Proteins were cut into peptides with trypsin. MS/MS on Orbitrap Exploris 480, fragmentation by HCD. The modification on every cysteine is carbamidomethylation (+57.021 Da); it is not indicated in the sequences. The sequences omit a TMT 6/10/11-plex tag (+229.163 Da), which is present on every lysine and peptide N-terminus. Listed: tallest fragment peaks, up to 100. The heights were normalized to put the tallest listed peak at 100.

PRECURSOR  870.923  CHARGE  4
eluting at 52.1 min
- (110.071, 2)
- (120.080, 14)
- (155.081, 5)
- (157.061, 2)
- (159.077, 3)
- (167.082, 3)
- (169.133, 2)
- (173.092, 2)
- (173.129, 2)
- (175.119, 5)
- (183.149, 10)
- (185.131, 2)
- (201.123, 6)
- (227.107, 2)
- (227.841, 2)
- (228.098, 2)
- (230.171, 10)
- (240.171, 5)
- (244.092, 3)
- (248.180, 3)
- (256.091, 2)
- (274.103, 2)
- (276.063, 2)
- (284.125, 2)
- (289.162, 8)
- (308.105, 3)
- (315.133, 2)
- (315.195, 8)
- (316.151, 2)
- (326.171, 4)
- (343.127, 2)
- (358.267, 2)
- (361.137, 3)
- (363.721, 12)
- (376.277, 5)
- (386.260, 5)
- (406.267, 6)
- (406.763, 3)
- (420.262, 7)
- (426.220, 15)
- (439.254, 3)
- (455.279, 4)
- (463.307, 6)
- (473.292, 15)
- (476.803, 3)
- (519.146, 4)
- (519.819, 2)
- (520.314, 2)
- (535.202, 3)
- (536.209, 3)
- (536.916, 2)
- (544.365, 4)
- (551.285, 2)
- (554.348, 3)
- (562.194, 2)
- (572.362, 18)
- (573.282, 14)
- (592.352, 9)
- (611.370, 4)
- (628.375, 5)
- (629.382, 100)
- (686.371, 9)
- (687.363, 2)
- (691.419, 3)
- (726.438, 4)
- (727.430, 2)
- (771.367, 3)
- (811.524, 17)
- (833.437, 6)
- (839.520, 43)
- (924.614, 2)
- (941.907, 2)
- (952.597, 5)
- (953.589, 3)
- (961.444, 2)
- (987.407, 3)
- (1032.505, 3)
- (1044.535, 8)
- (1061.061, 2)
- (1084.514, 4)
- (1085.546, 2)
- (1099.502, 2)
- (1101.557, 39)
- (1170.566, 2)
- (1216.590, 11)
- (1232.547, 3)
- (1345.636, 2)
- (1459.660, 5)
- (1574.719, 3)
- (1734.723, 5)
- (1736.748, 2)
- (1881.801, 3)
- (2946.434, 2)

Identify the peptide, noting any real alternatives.
GVSVGPILSSSASDIFCDNEN(+0.98)GPNFLFHNR 99%

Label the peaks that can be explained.
y1+ at 175.119, y2+ at 289.162, y3+ at 426.220, y4+ at 573.282, y5+ at 686.371, y6+ at 833.437, y8+ at 1044.535, y9+ at 1101.557, y9++ at 551.285, y10+ at 1216.590, y11+ at 1345.636, y12+ at 1459.660, y13+ at 1574.719, y14+ at 1734.723, y15+ at 1881.801, b2+ at 386.260, b3+ at 473.292, b4+ at 572.362, b5+ at 629.382, b6+ at 726.438, b7+ at 839.520, b8+ at 952.597, y9-NH3+ at 1084.514, b3-H2O+ at 455.279, b4-H2O+ at 554.348, b5-H2O+ at 611.370, a2+ at 358.267, a4+ at 544.365, a7+ at 811.524, a8+ at 924.614, int(GP) at 155.081, int(SA) at 159.077, int(LS-CO) at 173.129, int(LS) at 201.123, int(NE) at 244.092, int(ASD-H2O) at 256.091, int(ASD) at 274.103, int(CD) at 276.063, int(FC) at 308.105, int(SDI) at 316.151, int(SASD) at 361.137, int(CDNE) at 519.146, H immonium at 110.071, F immonium at 120.080, whole tag at 230.171